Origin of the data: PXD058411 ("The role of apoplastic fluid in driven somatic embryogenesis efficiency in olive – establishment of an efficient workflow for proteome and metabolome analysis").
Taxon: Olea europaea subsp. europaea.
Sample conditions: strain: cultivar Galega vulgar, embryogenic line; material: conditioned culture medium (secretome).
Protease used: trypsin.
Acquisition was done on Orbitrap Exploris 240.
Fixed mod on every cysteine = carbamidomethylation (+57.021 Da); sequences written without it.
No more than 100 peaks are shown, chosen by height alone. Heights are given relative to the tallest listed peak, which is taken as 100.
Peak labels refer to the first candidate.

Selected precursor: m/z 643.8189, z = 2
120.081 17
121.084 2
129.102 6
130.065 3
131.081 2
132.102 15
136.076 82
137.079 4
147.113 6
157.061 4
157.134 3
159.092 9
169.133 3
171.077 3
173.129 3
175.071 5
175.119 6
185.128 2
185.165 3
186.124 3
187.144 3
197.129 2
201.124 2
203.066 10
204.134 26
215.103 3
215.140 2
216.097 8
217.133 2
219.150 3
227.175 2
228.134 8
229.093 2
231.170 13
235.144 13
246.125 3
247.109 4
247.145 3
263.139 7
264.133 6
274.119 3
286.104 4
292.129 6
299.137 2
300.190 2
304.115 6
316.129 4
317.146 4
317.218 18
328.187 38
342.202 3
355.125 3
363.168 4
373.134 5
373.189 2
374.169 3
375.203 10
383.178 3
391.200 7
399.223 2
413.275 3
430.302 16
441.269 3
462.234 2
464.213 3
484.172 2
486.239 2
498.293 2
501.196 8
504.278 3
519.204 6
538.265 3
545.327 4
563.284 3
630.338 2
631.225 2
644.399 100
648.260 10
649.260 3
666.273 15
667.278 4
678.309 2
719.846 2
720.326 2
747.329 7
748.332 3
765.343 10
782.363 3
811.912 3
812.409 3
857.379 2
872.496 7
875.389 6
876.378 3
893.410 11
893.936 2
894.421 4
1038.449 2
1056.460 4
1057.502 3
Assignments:
y(1) +L 132.102
y(2) +V 231.170
b(2) +SD 203.066
b(3) +T 304.115
b(5) +SQ 519.204
b(6) +F 666.273
b(7) +V 765.343
b(8) +Q 893.410
b(9) +Y 1056.460
y(4)-H2O 504.278
b(3)-H2O 286.104
b(4)-H2O 373.134
b(5)-H2O 501.196
b(6)-H2O 648.260
b(7)-H2O 747.329
b(8)-H2O 875.389
b(8)-NH3 876.378
b(9)-H2O 1038.449
a(2) 175.071
TSQ-H2O internal 299.137
TSQ internal 317.146
SQF internal 363.168
QFV internal 375.203
VQY internal 391.200
SQFV internal 462.234
TSQF internal 464.213
FVQY internal 538.265
imm. F 120.081
imm. Y 136.076
imm. F iso1 121.084
imm. Y iso1 137.079
b(6)-H2O iso1 649.260
b(6) iso1 667.278
b(7)-H2O iso1 748.332
b(8) iso1 894.421
Candidate: SDTSQFVQYVL (99%)
Formula: C58H87N13O20
Precursor mass error: +3.3 ppm
Matched intensity: 42%
Backbone bonds with an ion: 8 of 10
Observed mass: 1285.623 Da